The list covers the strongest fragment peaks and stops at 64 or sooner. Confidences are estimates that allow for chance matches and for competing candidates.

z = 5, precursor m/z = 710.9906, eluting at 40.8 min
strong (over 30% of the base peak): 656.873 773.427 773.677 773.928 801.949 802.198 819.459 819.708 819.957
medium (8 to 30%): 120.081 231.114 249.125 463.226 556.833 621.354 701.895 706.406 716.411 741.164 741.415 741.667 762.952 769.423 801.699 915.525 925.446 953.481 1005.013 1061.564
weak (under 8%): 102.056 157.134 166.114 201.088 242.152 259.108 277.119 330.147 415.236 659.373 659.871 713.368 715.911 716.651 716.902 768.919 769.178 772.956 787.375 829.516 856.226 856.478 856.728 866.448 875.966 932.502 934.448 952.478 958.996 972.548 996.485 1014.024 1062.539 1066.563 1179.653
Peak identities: 166.114 y2++ +RR; 556.833 y9++; 621.354 y10++ +E; 656.873 y11++ +A; 706.406 y12++ +V; 762.952 y13++ +L; 277.119 b2 +EF; 1014.024 b17++; 259.108 b2-H2O; 330.147 b3-H2O; 1005.013 b17-H2O++; 1061.564 b18-H2O++; 102.056 a1; 249.125 a2; 120.081 immonium F
Candidate peptides:
* EFAIEVNEIRRPEVESQLVAENIALQLERR [toss-up, 60%]
* something unlisted [toss-up, 40%]
Likely also present: FHYPELFAEAPDYFEVR (3+), giving 713.368 y5; 925.446 y7; 934.448 b7; 996.485 y8

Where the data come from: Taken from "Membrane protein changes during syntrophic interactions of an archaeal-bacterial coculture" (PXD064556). The study's record names Nitratidesulfovibrio vulgaris str. Hildenborough and Methanococcus maripaludis S2. Peptides were produced with trypsin as the protease. MS/MS on Orbitrap Exploris 480, fragmentation by HCD.